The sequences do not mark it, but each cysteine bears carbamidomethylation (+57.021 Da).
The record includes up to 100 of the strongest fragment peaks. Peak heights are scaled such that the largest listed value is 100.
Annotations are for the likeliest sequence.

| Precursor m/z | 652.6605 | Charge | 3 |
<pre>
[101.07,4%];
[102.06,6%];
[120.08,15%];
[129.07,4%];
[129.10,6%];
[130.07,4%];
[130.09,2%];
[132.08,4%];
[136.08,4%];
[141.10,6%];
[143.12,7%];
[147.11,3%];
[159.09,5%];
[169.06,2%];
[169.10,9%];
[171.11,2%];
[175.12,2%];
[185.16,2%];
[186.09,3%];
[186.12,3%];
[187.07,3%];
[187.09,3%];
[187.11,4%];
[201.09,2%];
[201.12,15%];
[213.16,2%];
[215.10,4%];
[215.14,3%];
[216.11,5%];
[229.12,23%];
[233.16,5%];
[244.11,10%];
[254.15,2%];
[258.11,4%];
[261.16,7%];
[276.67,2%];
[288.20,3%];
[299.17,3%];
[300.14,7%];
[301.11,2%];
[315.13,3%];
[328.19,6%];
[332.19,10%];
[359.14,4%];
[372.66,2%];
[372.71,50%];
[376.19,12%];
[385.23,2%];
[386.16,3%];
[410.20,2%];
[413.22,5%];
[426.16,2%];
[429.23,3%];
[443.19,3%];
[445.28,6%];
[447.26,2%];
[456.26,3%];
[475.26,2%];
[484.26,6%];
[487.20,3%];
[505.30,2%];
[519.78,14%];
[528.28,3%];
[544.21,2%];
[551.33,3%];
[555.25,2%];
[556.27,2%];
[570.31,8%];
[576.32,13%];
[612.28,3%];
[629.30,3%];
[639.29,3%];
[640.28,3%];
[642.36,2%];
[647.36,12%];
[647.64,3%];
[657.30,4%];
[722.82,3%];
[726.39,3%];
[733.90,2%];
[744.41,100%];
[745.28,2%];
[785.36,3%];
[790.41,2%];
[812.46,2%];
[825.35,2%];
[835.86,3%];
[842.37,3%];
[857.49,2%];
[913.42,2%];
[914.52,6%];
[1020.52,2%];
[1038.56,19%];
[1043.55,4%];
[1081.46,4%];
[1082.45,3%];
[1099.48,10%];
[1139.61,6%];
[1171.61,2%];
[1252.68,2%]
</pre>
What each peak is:
m/z 147.11: y1 +K
m/z 261.16: y3 +GG
m/z 332.19: y4 +A
m/z 445.28: y5 +L
m/z 576.32: y6 +M
m/z 647.36: y7 +A
m/z 744.41: y8 +P
m/z 372.71: y8^2
m/z 857.49: y9 +I
m/z 914.52: y10 +G
m/z 1043.55: y11 +E
m/z 1171.61: y13 +GA
m/z 244.11: b2 +GW
m/z 359.14: b3 +D
m/z 487.20: b4 +Q
m/z 544.21: b5 +G
m/z 657.30: b6 +I
m/z 785.36: b7 +Q
m/z 842.37: b8 +G
m/z 913.42: b9 +A
m/z 1099.48: b11 +EG
m/z 129.10: y1-18
m/z 130.09: y1-17
m/z 186.12: y2-18
m/z 187.11: y2-17
m/z 726.39: y16-18^2
m/z 790.41: y17-18^2
m/z 639.29: b6-18
m/z 640.28: b6-17
m/z 825.35: b8-17
m/z 1081.46: b11-18
m/z 1082.45: b11-17
m/z 216.11: a2
m/z 629.30: a6
m/z 129.07: int(GA)
m/z 141.10: int(PA-28)
m/z 143.12: int(GI-28)
m/z 169.06: int(EG-18)
m/z 169.10: int(PA)
m/z 171.11: int(GI)
m/z 186.09: int(QG)
m/z 187.07: int(EG)
m/z 201.09: int(AE)
m/z 258.11: int(GAE)
m/z 299.17: int(QGI)
m/z 300.14: int(PAM)
m/z 301.11: int(DQG)
m/z 315.13: int(GAEG)
m/z 386.16: int(QGAE)
m/z 413.22: int(IPAM)
m/z 484.26: int(PAMLA)
m/z 101.07: imm(Q)
m/z 102.06: imm(E)
m/z 159.09: imm(W)
Rank 1: GWDQGIQGAEGIPAMLAGGK
Reliability: 99%
Modified residues: none
Molecular formula: C85H134N24O27S
Precursor error: +1.3 ppm
Bonds covered: 17 of 19
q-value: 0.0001
From protein: peptidylprolyl isomerase (AXG93_4542s1470, A0A176W365)
Residues: 242-261
Neutral mass: 1954.960 Da
Residues whose order the peaks leave open: G1-W2

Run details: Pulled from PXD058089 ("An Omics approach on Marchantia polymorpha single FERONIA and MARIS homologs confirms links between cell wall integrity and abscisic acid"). This sample is of Marchantia polymorpha origin. Sample details: run type: fraction series; material: thallus with rhizoids; pooled conditions: Tak-1, Tak-2, Mpfer-1, Mpmri-1; extract: strong cation exchange fractionation; fraction: SCX fraction 7. Enzymatic digestion was performed using trypsin. How were the spectra acquired? On Q Exactive Plus, using HCD.